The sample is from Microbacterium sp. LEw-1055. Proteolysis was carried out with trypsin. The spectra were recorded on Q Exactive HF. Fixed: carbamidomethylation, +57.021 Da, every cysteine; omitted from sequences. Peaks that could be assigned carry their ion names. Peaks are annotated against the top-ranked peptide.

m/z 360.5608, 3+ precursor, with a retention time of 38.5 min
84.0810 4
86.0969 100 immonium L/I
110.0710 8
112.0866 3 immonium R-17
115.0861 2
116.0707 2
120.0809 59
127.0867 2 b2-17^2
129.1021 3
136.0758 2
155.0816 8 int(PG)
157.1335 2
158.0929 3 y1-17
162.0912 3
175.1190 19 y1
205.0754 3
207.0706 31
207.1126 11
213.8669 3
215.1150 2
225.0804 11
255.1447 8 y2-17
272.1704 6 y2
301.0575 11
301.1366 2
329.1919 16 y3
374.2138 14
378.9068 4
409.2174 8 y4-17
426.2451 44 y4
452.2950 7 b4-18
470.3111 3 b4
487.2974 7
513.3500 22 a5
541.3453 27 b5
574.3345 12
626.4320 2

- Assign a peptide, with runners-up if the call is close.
    RLVTAIPGPR [very strong]

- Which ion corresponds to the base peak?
  The peak at m/z 86.0969 is immonium L/I: the immonium ion of leucine or isoleucine.

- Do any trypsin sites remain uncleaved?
  The enzyme failed to cut after R1, giving a count of 1.